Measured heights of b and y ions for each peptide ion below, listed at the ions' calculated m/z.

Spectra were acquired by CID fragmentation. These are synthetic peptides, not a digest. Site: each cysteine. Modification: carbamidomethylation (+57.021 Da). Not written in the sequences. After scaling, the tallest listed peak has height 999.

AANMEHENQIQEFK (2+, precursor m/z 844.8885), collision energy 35
[
257.124;40 [b3],
294.181;240 [y2],
388.165;50 [b4],
423.224;120 [y3],
513.209;70 [b9²⁺],
517.208;70 [b5],
518.259;20 [y8²⁺],
551.282;280 [y4],
569.751;50 [b10²⁺],
586.788;230 [y9²⁺],
633.780;90 [b11²⁺],
651.310;40 [y10²⁺],
654.266;280 [b6],
664.366;260 [y5],
698.302;240 [b12²⁺],
716.830;210 [y11²⁺],
771.836;50 [b13²⁺],
773.851;609 [y12²⁺],
783.309;440 [b7],
792.425;150 [y6],
809.370;170 [y13²⁺],
897.352;170 [b8],
906.468;529 [y7],
1025.411;390 [b9],
1035.510;619 [y8],
1138.495;699 [b10],
1172.569;999 [y9],
1266.553;420 [b11],
1301.612;320 [y10],
1395.596;539 [b12],
1432.653;60 [y11],
1542.664;170 [b13],
1546.695;10 [y12]
]

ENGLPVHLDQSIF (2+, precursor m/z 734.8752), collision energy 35
[
244.093;30 [b2],
279.170;40 [y2],
301.114;30 [b3],
366.202;20 [y3],
414.198;60 [b4],
494.261;40 [y4],
528.280;10 [y9²⁺],
552.278;30 [b10²⁺],
584.822;40 [y10²⁺],
595.794;480 [b11²⁺],
609.288;20 [y5],
610.320;20 [b6],
613.332;30 [y11²⁺],
652.336;999 [b12²⁺],
670.354;50 [y12²⁺],
747.378;20 [b7],
859.431;60 [y7],
860.462;80 [b8],
958.499;20 [y8],
975.489;60 [b9],
1055.552;460 [y9],
1103.548;50 [b10],
1168.636;10 [y10],
1190.580;120 [b11],
1225.658;30 [y11]
]

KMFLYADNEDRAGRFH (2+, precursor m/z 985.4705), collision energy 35
[
303.145;20 [y2],
407.211;20 [b3],
459.246;20 [y3],
516.268;40 [y4],
520.295;60 [b4],
551.263;90 [y9²⁺],
587.305;70 [y5],
608.776;40 [y10²⁺],
683.359;90 [b5],
725.827;40 [y12²⁺],
727.840;60 [b12²⁺],
743.406;759 [y6],
754.396;80 [b6],
756.351;20 [b13²⁺],
782.369;60 [y13²⁺],
834.402;440 [b14²⁺],
855.903;100 [y14²⁺],
858.433;140 [y7],
869.423;999 [b7],
907.936;969 [b15²⁺],
921.423;200 [y15²⁺],
1101.518;719 [y9],
1112.508;130 [b9],
1216.545;20 [y10],
1227.535;699 [b10],
1287.583;30 [y11],
1383.636;60 [b11],
1450.646;10 [y12],
1454.673;30 [b12],
1511.695;20 [b13],
1814.864;20 [b15]
]

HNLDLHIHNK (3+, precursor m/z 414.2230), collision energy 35
[
147.113;10 [y1],
252.109;60 [b2],
261.156;40 [y2],
324.682;70 [y5²⁺],
365.685;170 [b6²⁺],
381.224;999 [y6²⁺],
398.215;60 [y3],
480.220;579 [b4],
490.757;40 [b8²⁺],
495.280;50 [y8²⁺],
511.299;150 [y4],
547.778;120 [b9²⁺],
552.301;90 [y9²⁺],
593.304;70 [b5],
730.363;20 [b6],
843.447;20 [b7]
]

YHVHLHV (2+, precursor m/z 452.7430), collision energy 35
[
255.145;250 [y2],
301.130;849 [b2],
368.229;130 [y3],
371.211;480 [y6²⁺],
394.204;999 [b6²⁺],
400.198;310 [b3],
505.288;310 [y4],
537.257;80 [b4],
604.357;829 [y5],
650.341;180 [b5],
741.415;20 [y6],
787.400;70 [b6]
]

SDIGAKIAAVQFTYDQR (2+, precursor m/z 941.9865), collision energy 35
[
303.178;210 [y2],
373.172;10 [b4],
418.204;20 [y3],
444.209;100 [b5],
572.304;60 [b6],
581.268;70 [y4],
682.315;110 [y5],
685.388;220 [b7],
720.386;110 [y12²⁺],
755.904;20 [y13²⁺],
756.425;130 [b8],
784.415;60 [y14²⁺],
827.462;110 [b9],
829.384;230 [y6],
840.957;989 [y15²⁺],
898.471;30 [y16²⁺],
926.531;90 [b10],
957.442;290 [y7],
1054.589;60 [b11],
1056.511;350 [y8],
1127.548;509 [y9],
1198.585;999 [y10],
1201.658;50 [b12],
1302.705;40 [b13],
1311.669;539 [y11],
1439.764;90 [y12],
1465.769;20 [b14],
1567.823;20 [y14],
1580.796;310 [b15],
1708.854;20 [b16]
]

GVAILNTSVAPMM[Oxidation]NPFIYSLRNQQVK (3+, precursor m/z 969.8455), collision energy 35
[
341.218;20 [b4],
454.302;30 [b5],
568.345;20 [b6],
669.393;30 [b7],
746.917;30 [y12²⁺],
756.425;30 [b8],
772.442;10 [y6],
803.939;20 [y13²⁺],
855.493;60 [b9],
885.526;20 [y7],
926.531;120 [b10],
942.977;80 [y15²⁺],
991.503;899 [y16²⁺],
1027.021;999 [y17²⁺],
1076.556;370 [y18²⁺],
1120.072;420 [y19²⁺],
1135.622;10 [y9],
1170.596;200 [y20²⁺],
1203.619;10 [b22²⁺],
1227.617;340 [y21²⁺],
1248.706;10 [y10],
1284.159;210 [y22²⁺],
1492.827;10 [y12]
]

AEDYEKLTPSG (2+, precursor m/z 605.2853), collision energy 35
[
201.087;50 [b2],
260.124;450 [y3],
316.114;60 [b3],
361.172;110 [y4],
474.256;30 [y5],
475.727;10 [b8²⁺],
479.177;40 [b4],
505.245;20 [y9²⁺],
524.253;40 [b9²⁺],
567.769;80 [b10²⁺],
569.767;90 [y10²⁺],
731.393;120 [y7],
736.315;30 [b6],
849.399;160 [b7],
894.457;90 [y8],
950.447;999 [b8],
1009.484;230 [y9]
]

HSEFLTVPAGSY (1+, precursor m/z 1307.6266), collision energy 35
[
494.225;101 [y5],
501.209;50 [b4],
593.293;30 [y6],
614.293;101 [b5],
715.341;111 [b6],
807.425;10 [y8],
814.409;999 [b7],
911.462;10 [b8],
954.493;20 [y9],
982.499;50 [b9],
1039.521;50 [b10],
1126.553;121 [b11]
]

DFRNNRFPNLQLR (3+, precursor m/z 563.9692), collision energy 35
[
402.199;400 [b6²⁺],
529.346;400 [y4],
581.281;200 [b9²⁺],
636.352;600 [y10²⁺],
637.823;600 [b10²⁺],
643.389;200 [y5],
701.852;800 [b11²⁺],
740.441;999 [y6],
758.394;400 [b12²⁺],
887.510;200 [y7]
]